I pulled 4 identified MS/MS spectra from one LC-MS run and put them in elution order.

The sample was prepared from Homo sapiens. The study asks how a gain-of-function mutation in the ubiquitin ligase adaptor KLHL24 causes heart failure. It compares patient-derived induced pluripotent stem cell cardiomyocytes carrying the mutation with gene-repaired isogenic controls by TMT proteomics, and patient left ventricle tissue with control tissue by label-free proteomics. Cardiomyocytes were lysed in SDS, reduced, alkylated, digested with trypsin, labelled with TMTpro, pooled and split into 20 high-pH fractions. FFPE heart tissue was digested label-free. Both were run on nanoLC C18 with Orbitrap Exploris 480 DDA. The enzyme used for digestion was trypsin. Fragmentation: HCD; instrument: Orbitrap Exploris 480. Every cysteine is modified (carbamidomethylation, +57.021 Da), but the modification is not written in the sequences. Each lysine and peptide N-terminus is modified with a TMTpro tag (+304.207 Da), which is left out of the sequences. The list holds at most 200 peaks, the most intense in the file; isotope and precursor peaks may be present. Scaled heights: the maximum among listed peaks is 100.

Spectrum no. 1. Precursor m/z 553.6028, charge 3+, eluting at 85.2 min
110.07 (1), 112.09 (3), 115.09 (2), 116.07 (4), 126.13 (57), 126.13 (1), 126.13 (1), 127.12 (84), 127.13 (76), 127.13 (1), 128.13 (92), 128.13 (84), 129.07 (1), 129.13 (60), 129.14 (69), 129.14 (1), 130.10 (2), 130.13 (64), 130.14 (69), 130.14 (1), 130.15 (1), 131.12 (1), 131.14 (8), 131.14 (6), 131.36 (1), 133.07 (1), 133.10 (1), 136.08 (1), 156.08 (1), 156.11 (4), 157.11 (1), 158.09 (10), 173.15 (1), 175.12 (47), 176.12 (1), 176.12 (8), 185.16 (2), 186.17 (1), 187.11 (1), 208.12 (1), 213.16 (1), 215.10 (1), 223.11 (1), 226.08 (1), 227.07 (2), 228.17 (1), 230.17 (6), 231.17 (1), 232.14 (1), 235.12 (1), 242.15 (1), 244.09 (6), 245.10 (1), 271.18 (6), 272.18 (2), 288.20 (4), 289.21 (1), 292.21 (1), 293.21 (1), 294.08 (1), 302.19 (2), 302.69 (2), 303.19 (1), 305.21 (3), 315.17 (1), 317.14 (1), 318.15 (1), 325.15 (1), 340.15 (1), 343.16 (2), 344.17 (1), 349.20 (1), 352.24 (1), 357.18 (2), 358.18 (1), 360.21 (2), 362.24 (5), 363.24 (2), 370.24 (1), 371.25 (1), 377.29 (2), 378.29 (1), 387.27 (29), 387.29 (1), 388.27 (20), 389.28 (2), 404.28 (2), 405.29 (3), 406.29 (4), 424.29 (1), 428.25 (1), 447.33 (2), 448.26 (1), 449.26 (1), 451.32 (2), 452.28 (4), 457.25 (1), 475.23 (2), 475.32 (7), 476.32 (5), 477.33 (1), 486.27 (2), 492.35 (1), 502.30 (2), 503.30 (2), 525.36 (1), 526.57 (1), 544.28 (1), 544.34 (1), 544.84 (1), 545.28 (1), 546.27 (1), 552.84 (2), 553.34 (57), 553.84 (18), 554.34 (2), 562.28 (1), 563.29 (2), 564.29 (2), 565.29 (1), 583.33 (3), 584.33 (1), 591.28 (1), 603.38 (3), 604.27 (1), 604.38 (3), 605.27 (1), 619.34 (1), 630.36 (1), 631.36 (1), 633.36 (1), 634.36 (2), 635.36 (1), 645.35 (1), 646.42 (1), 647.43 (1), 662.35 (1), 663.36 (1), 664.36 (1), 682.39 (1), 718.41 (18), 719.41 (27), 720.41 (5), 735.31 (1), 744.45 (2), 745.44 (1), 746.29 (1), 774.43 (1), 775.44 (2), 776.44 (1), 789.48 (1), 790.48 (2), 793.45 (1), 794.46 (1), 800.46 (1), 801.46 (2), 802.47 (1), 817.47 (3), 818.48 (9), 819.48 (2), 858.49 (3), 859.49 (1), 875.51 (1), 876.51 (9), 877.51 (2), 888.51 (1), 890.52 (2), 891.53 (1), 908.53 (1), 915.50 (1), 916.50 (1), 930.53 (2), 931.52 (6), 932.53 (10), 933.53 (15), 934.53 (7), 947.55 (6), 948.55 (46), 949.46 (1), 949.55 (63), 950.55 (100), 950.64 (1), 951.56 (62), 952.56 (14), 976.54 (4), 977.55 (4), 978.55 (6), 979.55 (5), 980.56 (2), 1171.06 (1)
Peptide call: FMVNQMENEGR
Probability: 90%
Error: -0.7 ppm | Source protein: A-kinase anchor protein SPHKAP (SPHKAP, Q2M3C7) | Taxon: Homo sapiens | Precursor neutral mass: 1657.787 Da
Ion assignments: Imm-R-NH3 at 112.09, reporter ion at 126.13, reporter ion at 126.13, reporter ion at 126.13, reporter ion at 127.12, reporter ion at 127.13, reporter ion at 127.13, reporter ion at 128.13, reporter ion at 128.13, reporter ion at 129.13, reporter ion at 129.14, reporter ion at 129.14, reporter ion at 130.13, reporter ion at 130.14, reporter ion at 130.14, reporter ion at 130.15, reporter ion at 131.14, reporter ion at 131.14, y1-H2O at 157.11, y1-NH3 at 158.09, y1 at 175.12, y1 iso1 at 176.12, y2 at 232.14, tag ion at 305.21, a1 at 424.29, b1 at 452.28, y4 at 475.23, b2 at 583.33, b2 iso1 at 584.33, y5 at 604.27, y5 iso1 at 605.27, b3 at 682.39, y6 at 735.31

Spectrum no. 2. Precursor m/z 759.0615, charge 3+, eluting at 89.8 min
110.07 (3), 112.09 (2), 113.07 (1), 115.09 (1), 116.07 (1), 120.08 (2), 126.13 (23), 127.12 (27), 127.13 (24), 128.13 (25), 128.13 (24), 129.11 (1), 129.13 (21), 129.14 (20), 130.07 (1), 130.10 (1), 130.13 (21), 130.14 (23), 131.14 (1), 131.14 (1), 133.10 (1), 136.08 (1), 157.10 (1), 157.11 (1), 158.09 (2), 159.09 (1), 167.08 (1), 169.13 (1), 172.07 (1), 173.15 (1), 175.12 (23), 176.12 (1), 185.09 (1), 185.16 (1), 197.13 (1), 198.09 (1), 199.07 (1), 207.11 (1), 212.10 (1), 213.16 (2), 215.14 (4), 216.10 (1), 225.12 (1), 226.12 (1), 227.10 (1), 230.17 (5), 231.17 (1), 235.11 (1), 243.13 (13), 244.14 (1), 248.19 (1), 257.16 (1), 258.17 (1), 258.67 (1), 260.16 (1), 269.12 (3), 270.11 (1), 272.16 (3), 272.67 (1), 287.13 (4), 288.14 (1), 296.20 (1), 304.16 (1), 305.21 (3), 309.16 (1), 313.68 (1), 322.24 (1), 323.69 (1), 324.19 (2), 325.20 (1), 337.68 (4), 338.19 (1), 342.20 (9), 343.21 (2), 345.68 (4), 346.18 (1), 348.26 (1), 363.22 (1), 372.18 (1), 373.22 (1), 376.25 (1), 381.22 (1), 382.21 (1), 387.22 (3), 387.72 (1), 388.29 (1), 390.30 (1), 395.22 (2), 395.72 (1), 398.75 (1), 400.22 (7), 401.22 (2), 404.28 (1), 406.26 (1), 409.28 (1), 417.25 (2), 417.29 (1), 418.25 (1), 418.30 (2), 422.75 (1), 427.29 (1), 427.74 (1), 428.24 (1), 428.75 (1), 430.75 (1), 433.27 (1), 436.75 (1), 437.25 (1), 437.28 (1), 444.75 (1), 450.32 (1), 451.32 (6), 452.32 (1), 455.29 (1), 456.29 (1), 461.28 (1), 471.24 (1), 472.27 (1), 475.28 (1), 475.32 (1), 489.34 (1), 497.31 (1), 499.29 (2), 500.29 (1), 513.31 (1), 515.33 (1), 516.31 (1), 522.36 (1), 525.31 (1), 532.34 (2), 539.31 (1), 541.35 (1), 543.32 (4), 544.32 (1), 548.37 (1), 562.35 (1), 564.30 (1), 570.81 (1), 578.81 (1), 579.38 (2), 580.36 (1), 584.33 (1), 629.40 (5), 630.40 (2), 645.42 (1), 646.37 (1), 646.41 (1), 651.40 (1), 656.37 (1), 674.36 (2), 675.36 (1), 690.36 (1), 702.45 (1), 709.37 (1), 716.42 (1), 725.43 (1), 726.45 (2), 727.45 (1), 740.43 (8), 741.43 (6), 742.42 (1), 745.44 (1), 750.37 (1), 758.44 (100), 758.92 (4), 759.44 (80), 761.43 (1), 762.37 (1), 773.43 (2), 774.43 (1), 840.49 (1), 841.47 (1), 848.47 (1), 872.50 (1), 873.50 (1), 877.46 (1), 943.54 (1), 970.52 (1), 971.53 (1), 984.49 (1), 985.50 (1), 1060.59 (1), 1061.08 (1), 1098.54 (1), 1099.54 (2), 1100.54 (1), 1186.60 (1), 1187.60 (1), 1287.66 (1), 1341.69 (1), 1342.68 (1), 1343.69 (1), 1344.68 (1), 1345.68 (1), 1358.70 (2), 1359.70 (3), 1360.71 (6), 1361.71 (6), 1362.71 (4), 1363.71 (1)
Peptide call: THMVVANTM[Oxidation]EDFQK
Probability: 99%
Error: -0.3 ppm | Source protein: Bifunctional glutamate/proline--tRNA ligase (EPRS1, P07814) | Taxon: Homo sapiens | Precursor neutral mass: 2274.163 Da
Ion assignments: Imm-H at 110.07, Imm-F at 120.08, reporter ion at 126.13, reporter ion at 127.12, reporter ion at 127.13, reporter ion at 128.13, reporter ion at 128.13, reporter ion at 129.13, reporter ion at 129.14, reporter ion at 130.13, reporter ion at 130.14, reporter ion at 131.14, reporter ion at 131.14, ANT-H2O internal at 269.12, b2^2 at 272.16, b2^2 iso1 at 272.67, ANT internal at 287.13, ANT internal iso1 at 288.14, tag ion at 305.21, b3^2 at 337.68, b3^2 iso1 at 338.19, b4^2 at 387.22, b4^2 iso1 at 387.72, MVVA internal at 401.22, b1 at 406.26, b5^2 at 436.75, b5^2 iso1 at 437.25, y1 at 451.32, y1 iso1 at 452.32, b6^2 at 472.27, a2 at 515.33, b2-H2O at 525.31, b2 at 543.32, b2 iso1 at 544.32, y2-NH3 at 562.35, b8-H2O^2 at 570.81, y2 at 579.38, a3 at 646.37, b3 at 674.36, b3 iso1 at 675.36, y3 at 726.45, y3 iso1 at 727.45, a4 at 745.44, b4 at 773.43, b4 iso1 at 774.43, y4 at 841.47, b5 at 872.50, b5 iso1 at 873.50, b6 at 943.54, y5 at 970.52, y5 iso1 at 971.53, y6-H2O at 1099.54, y6-H2O iso1 at 1100.54

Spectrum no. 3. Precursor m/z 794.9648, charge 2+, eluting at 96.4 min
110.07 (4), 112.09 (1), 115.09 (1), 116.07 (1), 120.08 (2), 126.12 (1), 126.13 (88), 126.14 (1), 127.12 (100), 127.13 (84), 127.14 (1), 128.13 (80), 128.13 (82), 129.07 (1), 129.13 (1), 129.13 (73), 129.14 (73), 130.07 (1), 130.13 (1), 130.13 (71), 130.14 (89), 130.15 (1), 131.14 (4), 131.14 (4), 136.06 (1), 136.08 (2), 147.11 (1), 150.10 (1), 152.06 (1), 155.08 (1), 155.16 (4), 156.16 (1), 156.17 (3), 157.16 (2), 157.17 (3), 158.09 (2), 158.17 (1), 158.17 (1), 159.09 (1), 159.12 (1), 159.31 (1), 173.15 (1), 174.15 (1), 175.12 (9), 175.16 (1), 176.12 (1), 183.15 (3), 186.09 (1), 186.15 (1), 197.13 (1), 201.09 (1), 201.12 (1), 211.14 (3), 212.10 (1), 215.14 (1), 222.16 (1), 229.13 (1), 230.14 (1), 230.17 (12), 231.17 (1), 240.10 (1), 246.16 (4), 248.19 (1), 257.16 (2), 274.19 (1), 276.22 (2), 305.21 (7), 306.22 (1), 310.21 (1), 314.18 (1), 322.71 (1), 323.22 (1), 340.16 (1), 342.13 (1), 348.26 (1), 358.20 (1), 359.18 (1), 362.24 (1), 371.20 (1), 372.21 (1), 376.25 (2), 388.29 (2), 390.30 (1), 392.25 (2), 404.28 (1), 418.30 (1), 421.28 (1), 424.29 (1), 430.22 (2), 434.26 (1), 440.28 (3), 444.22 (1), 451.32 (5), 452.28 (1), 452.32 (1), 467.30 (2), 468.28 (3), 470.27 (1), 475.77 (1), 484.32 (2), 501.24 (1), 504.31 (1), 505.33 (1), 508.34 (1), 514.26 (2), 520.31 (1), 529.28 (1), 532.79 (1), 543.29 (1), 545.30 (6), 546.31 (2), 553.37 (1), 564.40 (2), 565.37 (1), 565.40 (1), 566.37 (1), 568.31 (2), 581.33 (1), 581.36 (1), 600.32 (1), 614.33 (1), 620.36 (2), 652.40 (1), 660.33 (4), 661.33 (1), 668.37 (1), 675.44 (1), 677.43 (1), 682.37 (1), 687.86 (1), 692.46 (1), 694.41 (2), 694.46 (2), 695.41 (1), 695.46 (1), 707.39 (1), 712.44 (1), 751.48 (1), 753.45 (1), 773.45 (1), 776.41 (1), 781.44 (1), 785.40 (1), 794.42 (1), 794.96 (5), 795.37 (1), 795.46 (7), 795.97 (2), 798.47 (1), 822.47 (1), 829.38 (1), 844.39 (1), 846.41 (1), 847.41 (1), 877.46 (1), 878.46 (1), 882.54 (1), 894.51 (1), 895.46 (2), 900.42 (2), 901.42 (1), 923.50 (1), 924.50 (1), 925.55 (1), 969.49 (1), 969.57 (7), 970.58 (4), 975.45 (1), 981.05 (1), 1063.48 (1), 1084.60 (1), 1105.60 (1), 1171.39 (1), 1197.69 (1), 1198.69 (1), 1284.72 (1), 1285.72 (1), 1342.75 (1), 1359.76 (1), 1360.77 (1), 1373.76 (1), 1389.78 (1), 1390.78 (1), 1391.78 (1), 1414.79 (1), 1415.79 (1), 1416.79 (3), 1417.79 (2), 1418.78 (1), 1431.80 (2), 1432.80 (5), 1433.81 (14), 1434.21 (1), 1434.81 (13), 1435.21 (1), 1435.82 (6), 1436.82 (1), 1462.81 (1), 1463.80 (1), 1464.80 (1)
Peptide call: SLDSSTPLPIVR
Probability: 99%
Error: -0.4 ppm | Source protein: Unhealthy ribosome biogenesis protein 2 homolog (URB2, Q14146) | Taxon: Homo sapiens | Precursor neutral mass: 1587.915 Da
Ion assignments: Imm-R-NH3 at 112.09, reporter ion at 126.12, reporter ion at 126.13, reporter ion at 126.14, reporter ion at 127.12, reporter ion at 127.13, reporter ion at 127.14, reporter ion at 128.13, reporter ion at 128.13, reporter ion at 129.13, reporter ion at 129.13, reporter ion at 129.14, reporter ion at 130.13, reporter ion at 130.13, reporter ion at 130.14, reporter ion at 131.14, reporter ion at 131.14, y1-NH3 at 158.09, y1 at 175.12, y1 iso1 at 176.12, y2-NH3 at 257.16, y2 at 274.19, tag ion at 305.21, tag ion iso1 at 306.22, b1 at 392.25, y4-NH3 at 467.30, y4 at 484.32, b2 at 505.33, b3 at 620.36, y6-NH3 at 677.43, y6 at 694.46, y6 iso1 at 695.46, b4 at 707.39, b5-H2O at 776.41, precursor^2 at 794.96, precursor^2 iso1 at 795.46, precursor^2 iso2 at 795.97, b6-H2O at 877.46, b6-H2O iso1 at 878.46, y8 at 882.54, b6 at 895.46, y9 at 969.57, y9 iso1 at 970.58, y10 at 1084.60, b8 at 1105.60, y11 at 1197.69, y11 iso1 at 1198.69

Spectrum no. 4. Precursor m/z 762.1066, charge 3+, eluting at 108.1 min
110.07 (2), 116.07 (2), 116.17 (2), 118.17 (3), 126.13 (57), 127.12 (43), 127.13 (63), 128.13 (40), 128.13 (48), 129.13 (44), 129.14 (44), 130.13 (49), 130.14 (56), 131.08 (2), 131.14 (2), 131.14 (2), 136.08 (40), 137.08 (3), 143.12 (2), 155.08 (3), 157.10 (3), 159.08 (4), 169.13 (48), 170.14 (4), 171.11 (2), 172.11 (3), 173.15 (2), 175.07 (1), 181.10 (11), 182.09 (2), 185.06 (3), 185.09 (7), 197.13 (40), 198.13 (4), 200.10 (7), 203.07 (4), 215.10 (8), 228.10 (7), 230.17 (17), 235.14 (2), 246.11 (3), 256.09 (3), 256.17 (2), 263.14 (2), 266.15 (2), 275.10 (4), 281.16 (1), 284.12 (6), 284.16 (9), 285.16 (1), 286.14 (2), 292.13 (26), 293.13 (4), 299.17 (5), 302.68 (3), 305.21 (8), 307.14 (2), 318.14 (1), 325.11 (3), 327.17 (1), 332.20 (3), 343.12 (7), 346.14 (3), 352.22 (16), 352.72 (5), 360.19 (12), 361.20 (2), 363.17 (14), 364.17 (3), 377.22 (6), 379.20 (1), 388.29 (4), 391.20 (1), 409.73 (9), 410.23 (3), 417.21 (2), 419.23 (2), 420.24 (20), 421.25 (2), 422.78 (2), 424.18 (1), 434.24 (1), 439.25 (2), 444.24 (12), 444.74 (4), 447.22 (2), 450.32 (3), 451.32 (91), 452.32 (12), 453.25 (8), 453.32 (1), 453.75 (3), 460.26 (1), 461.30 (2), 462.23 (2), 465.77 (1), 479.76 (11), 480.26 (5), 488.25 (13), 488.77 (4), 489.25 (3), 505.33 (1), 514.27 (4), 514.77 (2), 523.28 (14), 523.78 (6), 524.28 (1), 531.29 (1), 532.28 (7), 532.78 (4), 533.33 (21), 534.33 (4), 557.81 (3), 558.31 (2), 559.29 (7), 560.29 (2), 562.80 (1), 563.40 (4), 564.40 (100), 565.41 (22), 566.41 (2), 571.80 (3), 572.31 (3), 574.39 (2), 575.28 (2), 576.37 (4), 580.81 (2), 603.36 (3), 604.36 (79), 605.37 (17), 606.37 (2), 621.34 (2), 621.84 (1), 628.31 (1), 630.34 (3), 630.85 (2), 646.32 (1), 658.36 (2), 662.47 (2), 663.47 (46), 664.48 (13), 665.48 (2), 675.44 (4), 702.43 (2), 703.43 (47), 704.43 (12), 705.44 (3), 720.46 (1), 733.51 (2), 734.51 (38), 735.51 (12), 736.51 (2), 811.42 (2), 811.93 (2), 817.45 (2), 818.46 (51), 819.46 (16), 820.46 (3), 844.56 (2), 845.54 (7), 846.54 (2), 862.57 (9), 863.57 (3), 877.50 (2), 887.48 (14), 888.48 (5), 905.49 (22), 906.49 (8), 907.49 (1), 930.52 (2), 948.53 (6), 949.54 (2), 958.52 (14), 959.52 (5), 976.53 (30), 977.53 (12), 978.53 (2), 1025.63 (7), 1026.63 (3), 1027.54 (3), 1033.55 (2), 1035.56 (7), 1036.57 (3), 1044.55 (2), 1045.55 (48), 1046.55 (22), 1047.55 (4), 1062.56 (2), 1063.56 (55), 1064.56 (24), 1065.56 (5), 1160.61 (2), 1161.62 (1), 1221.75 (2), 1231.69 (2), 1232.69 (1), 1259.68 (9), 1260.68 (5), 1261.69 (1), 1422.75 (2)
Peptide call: DLAVDSASPVYQAVIK
Probability: 99%
Error: +0.4 ppm | Source protein: LIM domain-binding protein 3 (LDB3, O75112) | Taxon: Homo sapiens | Precursor neutral mass: 2283.298 Da
Ion assignments: reporter ion at 126.13, reporter ion at 127.12, reporter ion at 127.13, reporter ion at 128.13, reporter ion at 128.13, reporter ion at 129.13, reporter ion at 129.14, reporter ion at 130.13, reporter ion at 130.14, SA-CO internal at 131.08, reporter ion at 131.14, reporter ion at 131.14, Imm-Y at 136.08, Imm-Y iso1 at 137.08, AV-CO internal at 143.12, SP-CO internal at 157.10, SA internal at 159.08, PV-CO internal at 169.13, PV-CO internal iso1 at 170.14, AV internal at 171.11, QA-CO internal at 172.11, DS-CO internal at 175.07, DS-H2O internal at 185.06, SP internal at 185.09, PV internal at 197.13, PV internal iso1 at 198.13, QA internal at 200.10, DS internal at 203.07, VD internal at 215.10, SAS-H2O internal at 228.10, VY-CO internal at 235.14, SAS internal at 246.11, VY internal at 263.14, SPV-H2O internal at 266.15, SPV internal at 284.16, SPV internal iso1 at 285.16, AVD internal at 286.14, YQ internal at 292.13, YQ internal iso1 at 293.13, QAV internal at 299.17, tag ion at 305.21, PVY internal at 360.19, PVY internal iso1 at 361.20, YQA internal at 363.17, YQA internal iso1 at 364.17, VYQ internal at 391.20, b1 at 420.24, b1 iso1 at 421.25, SPVY internal at 447.22, y1 at 451.32, y1 iso1 at 452.32, y1 iso2 at 453.32, VYQA internal at 462.23, PVYQ internal at 488.25, PVYQ internal iso1 at 489.25, a2 at 505.33, b2 at 533.33, b2 iso1 at 534.33, PVYQA internal at 559.29, PVYQA internal iso1 at 560.29, y2 at 564.40, y2 iso1 at 565.41, y2 iso2 at 566.41, a3 at 576.37, b3 at 604.36, b3 iso1 at 605.37, b3 iso2 at 606.37, PVYQAV internal at 658.36, y3 at 663.47, y3 iso1 at 664.48, y3 iso2 at 665.48, a4 at 675.44, b4 at 703.43, b4 iso1 at 704.43, b4 iso2 at 705.44, y4 at 734.51, y4 iso1 at 735.51, y4 iso2 at 736.51, b5 at 818.46, b5 iso1 at 819.46, b5 iso2 at 820.46, y5-NH3 at 845.54, y5-NH3 iso1 at 846.54, y5 at 862.57, y5 iso1 at 863.57, a6 at 877.50, b6-H2O at 887.48, b6-H2O iso1 at 888.48, b6 at 905.49, b6 iso1 at 906.49, b6 iso2 at 907.49, a7 at 948.53, a7 iso1 at 949.54, b7-H2O at 958.52, b7-H2O iso1 at 959.52, b7 at 976.53, b7 iso1 at 977.53, b7 iso2 at 978.53, y6 at 1025.63, y6 iso1 at 1026.63, a8 at 1035.56, a8 iso1 at 1036.57, b8-H2O at 1045.55, b8-H2O iso1 at 1046.55, b8-H2O iso2 at 1047.55, b8 at 1063.56, b8 iso1 at 1064.56, b8 iso2 at 1065.56, b9 at 1160.61, b9 iso1 at 1161.62, y8 at 1221.75, a10 at 1231.69, a10 iso1 at 1232.69, b10 at 1259.68, b10 iso1 at 1260.68, b10 iso2 at 1261.69, b11 at 1422.75